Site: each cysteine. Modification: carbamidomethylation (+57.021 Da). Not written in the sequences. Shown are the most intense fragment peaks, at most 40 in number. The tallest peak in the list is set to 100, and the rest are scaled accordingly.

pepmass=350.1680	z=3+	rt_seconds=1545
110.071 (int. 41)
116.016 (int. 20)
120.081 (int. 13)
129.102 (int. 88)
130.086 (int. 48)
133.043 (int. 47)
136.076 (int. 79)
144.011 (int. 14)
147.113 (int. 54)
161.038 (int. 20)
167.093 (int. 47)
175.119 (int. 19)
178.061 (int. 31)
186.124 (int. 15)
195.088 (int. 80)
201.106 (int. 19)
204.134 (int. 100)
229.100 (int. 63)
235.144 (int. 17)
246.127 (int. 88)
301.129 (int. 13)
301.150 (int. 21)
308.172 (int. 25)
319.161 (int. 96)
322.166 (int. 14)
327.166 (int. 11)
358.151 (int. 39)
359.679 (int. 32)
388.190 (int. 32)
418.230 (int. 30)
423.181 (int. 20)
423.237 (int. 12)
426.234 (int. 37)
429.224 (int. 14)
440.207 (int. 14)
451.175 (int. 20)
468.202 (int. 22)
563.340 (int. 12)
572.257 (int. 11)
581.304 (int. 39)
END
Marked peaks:
147.11: y1
204.13: y2
319.16: y3
418.23: y4
359.68: y6 2+
388.19: y7 2+
468.20: b4
423.18: b7 2+
129.10: y1-H2O
130.09: y1-NH3
186.12: y2-H2O
301.15: y3-H2O
201.11: y4-NH3 2+
133.04: a1
246.13: a2
440.21: a4
167.09: internal GH-CO
195.09: internal GH
301.13: internal HY
308.17: internal LGH
358.15: internal GHY
110.07: imm(H)
136.08: imm(Y)
Match: CLGHYVN(+0.98)GK
Confidence: 99%
Close rivals: none
Modified residues: deamidation on N7
Monoisotopic mass: 1047.4808 Da
Explained intensity: 74%
Protein match: Aldehyde dehydrogenase family 16 member A1 (ALDH16A1, Q8IZ83)
Residues the ladder does not order: C1-L2

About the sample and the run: The biological source of the sample is Homo sapiens. Experimental condition: clinical group: histologically normal; time: adult; material: adrenal gland; extract: SDS-PAGE gel protein fractionation; method: gel fractionation, LTQ Orbitrap Elite; fraction: 10. Proteolysis: trypsin. Precursors were fragmented using HCD.